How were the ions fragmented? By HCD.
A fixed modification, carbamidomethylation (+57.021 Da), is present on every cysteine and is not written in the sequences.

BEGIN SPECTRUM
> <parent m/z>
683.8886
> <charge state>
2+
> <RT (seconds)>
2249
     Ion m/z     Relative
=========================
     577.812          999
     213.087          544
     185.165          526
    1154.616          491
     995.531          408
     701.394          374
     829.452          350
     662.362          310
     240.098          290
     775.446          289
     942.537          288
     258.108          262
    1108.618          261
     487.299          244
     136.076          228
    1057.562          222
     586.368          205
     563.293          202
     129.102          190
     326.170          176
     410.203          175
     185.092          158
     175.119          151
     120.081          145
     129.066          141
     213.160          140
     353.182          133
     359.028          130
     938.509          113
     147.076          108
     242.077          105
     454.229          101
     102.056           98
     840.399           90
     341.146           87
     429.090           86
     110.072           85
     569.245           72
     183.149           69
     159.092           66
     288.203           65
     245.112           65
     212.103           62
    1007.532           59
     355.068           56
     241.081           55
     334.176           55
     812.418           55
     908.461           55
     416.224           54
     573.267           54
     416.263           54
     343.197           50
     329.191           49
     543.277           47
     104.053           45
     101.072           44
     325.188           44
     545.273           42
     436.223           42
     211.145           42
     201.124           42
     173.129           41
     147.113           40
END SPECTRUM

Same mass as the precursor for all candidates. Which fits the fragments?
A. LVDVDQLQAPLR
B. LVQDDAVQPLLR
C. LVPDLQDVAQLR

C. b and y ions that find a matching peak: 5 for A, 5 for B and 12 for C.

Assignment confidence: 0.99
Fragment ions:
mz,ion
101.072,imm Q
175.119,y1
185.092,int(PD-CO)
185.165,a2
213.087,int(PD)
213.160,b2
288.203,y2
326.170,int(PDL)
416.263,y3
454.229,int(PDLQ)
487.299,y4
577.812,y10²⁺
586.368,y5
701.394,y6
812.418,y7-NH3
829.452,y7
942.537,y8
1057.562,y9
1154.616,y10
Looks chimeric with: EQLGYIVFSGPR/2 at m/z 683.36, with b2 258.108, y3 329.191, y4 416.224, y5 563.293, y6 662.362, y7 775.446, y8 938.509, y9 995.531, y10 1108.618